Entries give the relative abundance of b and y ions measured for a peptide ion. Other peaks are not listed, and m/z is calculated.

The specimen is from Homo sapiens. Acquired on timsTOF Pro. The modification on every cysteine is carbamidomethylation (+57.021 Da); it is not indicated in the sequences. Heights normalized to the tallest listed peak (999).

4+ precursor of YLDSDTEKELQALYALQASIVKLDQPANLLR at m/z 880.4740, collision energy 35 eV
<peaks>
277.155 / 468 = b2
661.809 / 929 = b11^2+
683.420 / 468 = y6
697.328 / 615 = b12^2+
733.938 / 713 = y13^2+
753.870 / 622 = b13^2+
769.457 / 776 = y14^2+
811.478 / 63 = y7
824.331 / 147 = b7
833.486 / 552 = y15^2+
835.401 / 559 = b14^2+
870.920 / 594 = b15^2+
890.028 / 552 = y16^2+
925.547 / 300 = y17^2+
1007.078 / 755 = y18^2+
1063.620 / 999 = y19^2+
1127.068 / 685 = b20^2+
1322.611 / 196 = b11
1393.648 / 405 = b12
1466.869 / 321 = y13
</peaks>

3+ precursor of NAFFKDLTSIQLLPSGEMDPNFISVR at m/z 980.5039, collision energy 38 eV
<peaks>
181.113 / 320 = y3^2+
361.219 / 333 = y3
474.303 / 243 = y4
512.759 / 999 = b9^2+
633.330 / 621 = b11^2+
689.872 / 954 = b12^2+
724.846 / 781 = y13^2+
746.414 / 577 = b13^2+
781.388 / 525 = y14^2+
832.468 / 448 = y7
836.430 / 647 = b7
837.930 / 583 = y15^2+
937.478 / 672 = b8
947.495 / 583 = y8
1024.510 / 480 = b9
1137.594 / 519 = b10
1264.599 / 737 = y11
1265.652 / 327 = b11
1448.684 / 295 = y13
</peaks>

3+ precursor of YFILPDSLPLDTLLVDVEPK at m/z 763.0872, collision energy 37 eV
<peaks>
244.166 / 345 = y2
311.139 / 415 = b2
424.223 / 999 = b3
472.277 / 333 = y4
537.307 / 730 = b4
587.304 / 432 = y5
669.879 / 689 = y12^2+
686.372 / 865 = y6
799.456 / 800 = y7
836.419 / 993 = b7
875.977 / 438 = y16^2+
912.540 / 444 = y8
932.519 / 374 = y17^2+
949.503 / 456 = b8
1013.588 / 245 = y9
1128.615 / 438 = y10
1159.640 / 152 = b10
1241.699 / 333 = y11
1274.667 / 111 = b11
1338.751 / 152 = y12
</peaks>

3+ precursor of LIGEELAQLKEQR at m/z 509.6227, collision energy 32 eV
<peaks>
432.220 / 310 = y3
557.814 / 391 = y9^2+
560.315 / 244 = y4
622.336 / 380 = y10^2+
650.846 / 782 = y11^2+
673.399 / 213 = y5
801.458 / 244 = y6
872.495 / 999 = y7
985.579 / 283 = y8
1114.621 / 77 = y9
</peaks>

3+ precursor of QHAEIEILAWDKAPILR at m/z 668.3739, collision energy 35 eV
<peaks>
498.340 / 920 = y4
503.272 / 543 = b9^2+
569.377 / 736 = y5
697.472 / 508 = y6
712.917 / 999 = y12^2+
812.499 / 430 = y7
821.415 / 824 = b7
938.028 / 79 = y16^2+
998.578 / 648 = y8
1005.536 / 315 = b9
1069.615 / 500 = y9
1182.699 / 280 = y10
</peaks>

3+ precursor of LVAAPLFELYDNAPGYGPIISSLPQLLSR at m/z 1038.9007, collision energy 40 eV
<peaks>
213.160 / 78 = b2
262.151 / 131 = y2
284.197 / 195 = b3
355.234 / 149 = b4
357.219 / 93 = y6^2+
375.235 / 74 = y3
452.287 / 57 = b5
488.319 / 109 = y4
557.335 / 18 = y10^2+
565.371 / 49 = b6
616.378 / 54 = y5
662.403 / 606 = y12^2+
690.914 / 162 = y13^2+
712.439 / 144 = b7
713.430 / 999 = y6
772.446 / 78 = y14^2+
800.956 / 78 = y15^2+
826.515 / 192 = y7
841.482 / 284 = b8
849.483 / 850 = y16^2+
885.001 / 175 = y17^2+
913.547 / 227 = y8
942.023 / 67 = y18^2+
954.566 / 245 = b9
999.536 / 80 = y19^2+
1000.579 / 544 = y9
1081.068 / 51 = y20^2+
1113.663 / 175 = y10
1117.629 / 101 = b10
1137.610 / 70 = y21^2+
1202.131 / 83 = y22^2+
1226.747 / 59 = y11
1232.656 / 79 = b11
1275.666 / 41 = y23^2+
1323.799 / 96 = y12
1346.699 / 49 = b12
1380.734 / 61 = y25^2+
1380.821 / 81 = y13
1416.253 / 62 = y26^2+
1417.736 / 104 = b13
1451.771 / 108 = y27^2+
1543.884 / 52 = y14
1571.810 / 70 = b15
1697.958 / 12 = y16
</peaks>

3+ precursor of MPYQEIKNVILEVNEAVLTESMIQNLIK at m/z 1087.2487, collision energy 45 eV
<peaks>
487.324 / 713 = y4
538.294 / 613 = y9^2+
552.281 / 380 = b9^2+
608.823 / 613 = b10^2+
615.382 / 539 = y5
645.360 / 806 = y11^2+
649.265 / 519 = b5
665.365 / 753 = b11^2+
728.466 / 120 = y6
729.887 / 906 = b12^2+
779.421 / 666 = b13^2+
836.442 / 699 = b14^2+
859.507 / 666 = y7
890.444 / 67 = b7
900.964 / 679 = b15^2+
901.490 / 659 = y16^2+
936.482 / 420 = b16^2+
946.539 / 559 = y8
986.016 / 999 = b17^2+
1042.558 / 653 = b18^2+
1075.582 / 559 = y9
1093.082 / 173 = b19^2+
1103.555 / 553 = b9
1157.604 / 273 = b20^2+
1176.629 / 939 = y10
1201.120 / 333 = b21^2+
1216.639 / 593 = b10
1289.713 / 406 = y11
1329.724 / 353 = b11
1388.782 / 233 = y12
1458.766 / 133 = b12
</peaks>

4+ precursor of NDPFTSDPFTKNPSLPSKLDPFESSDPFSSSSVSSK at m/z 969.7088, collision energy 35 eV
<peaks>
506.751 / 620 = y10^2+
564.264 / 999 = y11^2+
594.309 / 353 = y6
607.780 / 706 = y12^2+
681.341 / 758 = y7
682.810 / 896 = b12^2+
915.442 / 568 = y9
1012.495 / 310 = y10
1108.024 / 698 = y21^2+
1256.608 / 577 = y24^2+
</peaks>

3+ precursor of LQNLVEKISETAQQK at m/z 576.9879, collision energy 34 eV
<peaks>
242.150 / 815 = b2
403.230 / 697 = y3
474.267 / 631 = y4
516.788 / 999 = y9^2+
744.407 / 920 = y13^2+
791.389 / 394 = y7
808.436 / 697 = y14^2+
904.473 / 762 = y8
1032.568 / 841 = y9
</peaks>

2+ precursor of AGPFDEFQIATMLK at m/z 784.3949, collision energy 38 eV
<peaks>
226.119 / 317 = b3
260.197 / 763 = y2
373.187 / 666 = b4
488.214 / 966 = b5
492.285 / 471 = y4
563.322 / 861 = y5
617.257 / 219 = b6
676.406 / 366 = y6
764.325 / 366 = b7
804.465 / 284 = y7
892.384 / 300 = b8
951.533 / 999 = y8
1005.468 / 804 = b9
1076.505 / 601 = b10
1080.576 / 430 = y9
1195.603 / 422 = y10
1342.671 / 252 = y11
</peaks>

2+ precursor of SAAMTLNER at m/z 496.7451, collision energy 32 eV
<peaks>
418.204 / 640 = y3
531.289 / 640 = y4
632.336 / 970 = y5
763.377 / 764 = y6
834.414 / 999 = y7
</peaks>